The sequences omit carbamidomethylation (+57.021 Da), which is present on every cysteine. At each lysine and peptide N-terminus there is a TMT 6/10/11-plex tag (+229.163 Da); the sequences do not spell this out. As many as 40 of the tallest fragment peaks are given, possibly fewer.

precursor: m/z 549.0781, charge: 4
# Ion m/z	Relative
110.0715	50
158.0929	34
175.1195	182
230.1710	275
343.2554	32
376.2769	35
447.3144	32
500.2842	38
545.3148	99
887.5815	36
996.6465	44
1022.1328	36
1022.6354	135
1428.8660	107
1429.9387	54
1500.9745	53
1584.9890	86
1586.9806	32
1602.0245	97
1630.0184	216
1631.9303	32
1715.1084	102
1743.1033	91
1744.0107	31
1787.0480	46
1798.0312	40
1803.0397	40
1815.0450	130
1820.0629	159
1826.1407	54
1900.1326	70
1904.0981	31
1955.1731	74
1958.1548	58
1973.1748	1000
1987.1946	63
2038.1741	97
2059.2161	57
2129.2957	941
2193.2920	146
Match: LSDKGLKAELM[Oxidation]ER (0.99)
PTMs: oxidation on M11 | Elemental formula: C87[13C]12H172N21[15N]3O28S | Monoisotopic mass: 2192.2807 Da | Intensity explained: 34% | Organism: Homo sapiens
Marked peaks:
* 158.0929 = y1-NH3
* 175.1195 = y1
* 230.1710 = tag ion
* 343.2554 = b1
* 500.2842 = y4-CH4SO
* 545.3148 = b3
* 1429.9387 = b7
* 1500.9745 = b8
* 1584.9890 = y10-CH4SO
* 1602.0245 = a9
* 1630.0184 = b9
* 1715.1084 = a10
* 1743.1033 = b10
* 1787.0480 = y12-CH4SO
* 1826.1407 = b11-CH4SO
* 1955.1731 = b12-CH4SO
* 2193.2920 = precursor

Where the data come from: Species sampled: Homo sapiens. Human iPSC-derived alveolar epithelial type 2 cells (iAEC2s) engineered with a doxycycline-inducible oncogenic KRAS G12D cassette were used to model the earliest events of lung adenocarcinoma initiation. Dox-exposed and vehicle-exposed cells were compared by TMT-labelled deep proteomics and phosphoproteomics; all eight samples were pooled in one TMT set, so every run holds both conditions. Proteolysis was carried out with trypsin. The data come from Q Exactive HF-X. Charge deconvolution was applied to those fragments whose charge was readable.